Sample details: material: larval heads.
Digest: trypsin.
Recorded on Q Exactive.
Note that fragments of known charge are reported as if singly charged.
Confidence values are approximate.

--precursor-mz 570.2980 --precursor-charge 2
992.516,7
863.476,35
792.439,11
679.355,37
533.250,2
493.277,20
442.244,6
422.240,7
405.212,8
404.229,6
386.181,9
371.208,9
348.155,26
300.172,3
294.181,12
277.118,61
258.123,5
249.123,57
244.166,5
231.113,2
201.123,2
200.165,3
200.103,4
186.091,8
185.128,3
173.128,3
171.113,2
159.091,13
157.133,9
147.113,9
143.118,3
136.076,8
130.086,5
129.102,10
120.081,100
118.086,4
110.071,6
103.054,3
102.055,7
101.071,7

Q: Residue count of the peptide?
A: Length: 9 residues.

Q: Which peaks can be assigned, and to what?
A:
ion	m/z
imm Q	101.071
imm E	102.055
imm F	120.081
y1-H2O	129.102
y1-NH3	130.086
y1	147.113
int. AI-CO	157.133
imm W	159.091
int. AI	185.128
int. AQ	200.103
a2	249.123
int. WA	258.123
b2	277.118
y2	294.181
int. IW	300.172
b3	348.155
int. AIW	371.208
int. WAQ	386.181
y3-H2O	404.229
y3-NH3	405.212
y3	422.240
int. AIWA	442.244
y4	493.277
int. WAQF	533.250
y5	679.355
y6	792.439
y7	863.476
y8	992.516

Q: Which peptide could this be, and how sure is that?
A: {"FEAIWAQFK": "99%"}